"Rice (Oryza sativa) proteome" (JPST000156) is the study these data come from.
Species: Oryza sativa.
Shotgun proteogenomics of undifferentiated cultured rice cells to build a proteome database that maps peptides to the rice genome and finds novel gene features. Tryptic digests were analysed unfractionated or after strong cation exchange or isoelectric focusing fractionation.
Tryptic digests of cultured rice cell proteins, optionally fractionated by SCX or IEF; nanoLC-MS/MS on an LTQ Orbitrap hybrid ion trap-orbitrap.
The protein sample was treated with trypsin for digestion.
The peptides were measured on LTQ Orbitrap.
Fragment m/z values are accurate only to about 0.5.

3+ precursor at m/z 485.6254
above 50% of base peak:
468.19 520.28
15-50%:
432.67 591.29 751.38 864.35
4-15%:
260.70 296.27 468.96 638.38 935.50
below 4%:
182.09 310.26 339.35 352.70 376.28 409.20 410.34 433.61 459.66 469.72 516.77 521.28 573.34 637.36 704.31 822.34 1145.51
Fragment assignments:
y4: 520.28
y4^2: 260.70
y5 +A: 591.29
y5^2: 296.27
y6 +L: 704.31
y6^2: 352.70
b6: 638.38
b7 +I: 751.38
b8 +L: 864.35
b8^2: 432.67
b9 +A: 935.50
b9^2: 468.19
b11 +PI: 1145.51
b12^2 +K: 637.36
y4 M+1: 521.28
Putative peptide: LGPQLEILAPIKY
Probability correct: 0.99
Elemental formula: C70H115N15O18 | Backbone bonds with an ion: 6 of 12 | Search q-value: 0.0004 | Protein: Os03g0756000 protein (OSJNBb0081K01.9, A3AMU0) | Residues: 194-206 | Protein's organism: Oryza sativa